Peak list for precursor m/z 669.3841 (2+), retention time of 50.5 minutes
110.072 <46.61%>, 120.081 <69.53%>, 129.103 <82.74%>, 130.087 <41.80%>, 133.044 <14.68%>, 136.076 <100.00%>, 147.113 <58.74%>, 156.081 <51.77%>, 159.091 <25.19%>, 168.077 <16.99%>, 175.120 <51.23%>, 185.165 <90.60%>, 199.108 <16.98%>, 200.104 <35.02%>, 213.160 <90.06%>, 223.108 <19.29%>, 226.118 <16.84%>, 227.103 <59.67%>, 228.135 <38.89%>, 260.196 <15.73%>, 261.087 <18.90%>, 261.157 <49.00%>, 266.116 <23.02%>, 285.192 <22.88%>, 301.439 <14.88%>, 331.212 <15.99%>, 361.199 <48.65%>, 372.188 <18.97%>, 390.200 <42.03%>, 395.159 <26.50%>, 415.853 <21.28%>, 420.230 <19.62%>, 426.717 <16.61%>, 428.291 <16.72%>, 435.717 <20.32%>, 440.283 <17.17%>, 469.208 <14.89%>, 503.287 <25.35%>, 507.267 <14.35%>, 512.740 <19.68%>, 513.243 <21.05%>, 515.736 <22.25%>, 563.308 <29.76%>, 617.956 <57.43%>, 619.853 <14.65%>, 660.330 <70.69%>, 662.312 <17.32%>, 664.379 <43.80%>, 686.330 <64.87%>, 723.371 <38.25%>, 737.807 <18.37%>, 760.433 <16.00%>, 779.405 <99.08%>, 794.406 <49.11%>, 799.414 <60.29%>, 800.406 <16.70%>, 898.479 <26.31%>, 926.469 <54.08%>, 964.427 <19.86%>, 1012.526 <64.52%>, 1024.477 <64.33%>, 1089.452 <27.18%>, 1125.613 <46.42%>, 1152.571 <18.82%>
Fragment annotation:
  147.113 y1
  260.196 y2
  420.230 y3
  686.330 y5
  799.414 y6
  898.479 y7
  1012.526 y8
  1125.613 y9
  563.308 y9^2
  619.853 y10^2
  213.160 b2
  440.283 b4
  129.103 y1-H2O
  130.087 y1-NH3
  185.165 a2
  110.072 Imm-H
  133.044 Imm-C(cam)
Best candidate: VLLNVIHEC(cam)LK (0.99)
Molecular formula: C60H104N16O16S | Cleavages seen: 9 of 10 | Protein: Mitogen-activated protein kinase kinase kinase 4 (map3k4, A0A0R4IK63)

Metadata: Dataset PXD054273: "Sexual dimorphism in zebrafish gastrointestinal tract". The sample analysed here came from Danio rerio. Sample conditions: material: gastrointestinal tract. Proteins were proteolysed with trypsin. The fragmentation method was HCD, and the measurements were made on Q Exactive HF.